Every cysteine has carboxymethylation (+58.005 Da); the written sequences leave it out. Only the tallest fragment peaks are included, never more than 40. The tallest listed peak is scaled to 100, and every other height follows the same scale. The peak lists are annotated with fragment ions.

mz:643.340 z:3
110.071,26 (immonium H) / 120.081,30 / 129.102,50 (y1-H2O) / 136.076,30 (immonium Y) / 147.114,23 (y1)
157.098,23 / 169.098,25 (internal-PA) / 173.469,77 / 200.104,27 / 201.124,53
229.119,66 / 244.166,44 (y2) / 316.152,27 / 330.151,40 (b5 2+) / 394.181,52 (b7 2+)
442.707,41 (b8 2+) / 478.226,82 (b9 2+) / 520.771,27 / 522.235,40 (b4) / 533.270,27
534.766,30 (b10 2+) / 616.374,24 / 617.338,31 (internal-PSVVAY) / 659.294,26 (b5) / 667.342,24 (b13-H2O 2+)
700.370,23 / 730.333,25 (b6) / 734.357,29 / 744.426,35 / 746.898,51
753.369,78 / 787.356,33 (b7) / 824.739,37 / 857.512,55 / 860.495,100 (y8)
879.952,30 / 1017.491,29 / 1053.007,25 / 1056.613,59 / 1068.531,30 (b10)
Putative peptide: RYSDHAGPAIPSVVAYPK (prob. 0.99)
PTMs: none
Intensity explained: 47%
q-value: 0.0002
Organism: Homo sapiens
Precursor neutral mass: 1926.998 Da
Order taken from the database: R1-D4, P11-Y16

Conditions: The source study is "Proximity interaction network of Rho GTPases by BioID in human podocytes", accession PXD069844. Sample source (organism): Homo sapiens. Conditions of this sample: material: immortalized podocytes, streptavidin pulldown; treatment: BioID bait Rac1; genotype: wild type. Enzyme used for proteolysis: trypsin. Instrument used: Orbitrap Fusion.